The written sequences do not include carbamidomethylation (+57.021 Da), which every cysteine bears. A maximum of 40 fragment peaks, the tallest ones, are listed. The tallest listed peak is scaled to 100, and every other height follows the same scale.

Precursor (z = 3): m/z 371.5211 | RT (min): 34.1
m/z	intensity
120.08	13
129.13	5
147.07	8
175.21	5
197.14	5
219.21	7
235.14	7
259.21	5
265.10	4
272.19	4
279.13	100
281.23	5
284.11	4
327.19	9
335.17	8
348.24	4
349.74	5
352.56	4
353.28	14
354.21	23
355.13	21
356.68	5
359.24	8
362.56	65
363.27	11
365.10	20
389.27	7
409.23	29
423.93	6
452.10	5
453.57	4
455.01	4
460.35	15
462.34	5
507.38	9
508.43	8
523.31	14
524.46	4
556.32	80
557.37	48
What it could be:
* HAEAFPADVR, probability 0.98
Mods: none
Theoretical neutral mass: 1111.5411 Da
Error: +0.4 ppm
Cleavages seen: 5 of 9
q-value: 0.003
From protein: 2,3-dihydro-2,3-dihydroxybenzoate dehydrogenase (dhbA, P39071)
Neutral mass: 1111.541 Da
Residues the ladder does not order: H1-A4, D8-V9
What each peak is:
120.08: Imm-F
175.21: y1+
279.13: y5++ or b5++
327.19: b6++
362.56: b7++
389.27: y3+
409.23: b4+
460.35: y4+
556.32: b5+

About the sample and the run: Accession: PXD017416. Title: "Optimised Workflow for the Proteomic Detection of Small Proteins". The biological material was derived from Bacillus subtilis subsp. subtilis str. 168. The sample: strain: 168 trp+; material: cells; extract: trypsin digest; method: LTQ Orbitrap Elite, CID. Cleavage enzyme: trypsin. How were the ions fragmented? By CID. Low-resolution MS/MS; allow 0.5 m/z on fragment masses.